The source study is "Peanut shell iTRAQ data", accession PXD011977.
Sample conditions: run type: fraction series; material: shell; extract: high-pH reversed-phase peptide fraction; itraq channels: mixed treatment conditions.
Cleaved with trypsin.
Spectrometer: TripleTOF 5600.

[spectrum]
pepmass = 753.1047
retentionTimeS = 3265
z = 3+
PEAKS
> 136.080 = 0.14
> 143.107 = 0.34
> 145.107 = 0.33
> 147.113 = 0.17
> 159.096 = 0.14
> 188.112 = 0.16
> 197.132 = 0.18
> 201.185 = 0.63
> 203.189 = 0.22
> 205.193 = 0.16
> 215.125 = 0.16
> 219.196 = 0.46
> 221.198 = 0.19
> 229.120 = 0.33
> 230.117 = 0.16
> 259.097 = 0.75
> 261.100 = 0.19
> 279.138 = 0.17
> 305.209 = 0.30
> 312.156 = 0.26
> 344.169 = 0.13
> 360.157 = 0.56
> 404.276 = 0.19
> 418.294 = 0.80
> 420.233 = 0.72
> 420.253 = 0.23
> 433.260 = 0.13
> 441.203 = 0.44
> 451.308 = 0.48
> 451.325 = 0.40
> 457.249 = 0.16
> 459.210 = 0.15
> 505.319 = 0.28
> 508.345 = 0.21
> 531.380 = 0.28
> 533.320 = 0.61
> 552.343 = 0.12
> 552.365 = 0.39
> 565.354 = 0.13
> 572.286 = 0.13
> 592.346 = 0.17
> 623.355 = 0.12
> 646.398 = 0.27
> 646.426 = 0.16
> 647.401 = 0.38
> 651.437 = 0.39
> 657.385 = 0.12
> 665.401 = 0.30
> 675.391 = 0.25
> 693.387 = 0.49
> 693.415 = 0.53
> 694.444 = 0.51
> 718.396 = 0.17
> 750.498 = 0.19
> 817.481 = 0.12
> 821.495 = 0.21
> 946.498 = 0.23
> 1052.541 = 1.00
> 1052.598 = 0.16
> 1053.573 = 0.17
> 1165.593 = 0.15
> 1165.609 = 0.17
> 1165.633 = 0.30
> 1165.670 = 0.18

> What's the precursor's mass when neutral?
Result 2256.292 Da; calc: (m/z − 1.00728) × 3.

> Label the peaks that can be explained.
451.325: y(1) +K[+304.2054], 552.365: y(2) +T, 651.437: y(3) +V, 750.498: y(4) +V, 418.294: b(1) +[+304.2054]-L, 505.319: b(2) +S, 592.346: b(3) +S, 693.415: b(4) +T, 1052.541: b(7) +PFD, 1165.633: b(8) +L, 675.391: b(4)-18, 305.209: cleaved tag

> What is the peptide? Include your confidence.
[+304.2054]-LSSTPFDLITQVVTK[+304.2054]
Conf.: 0.99
Competing matches: none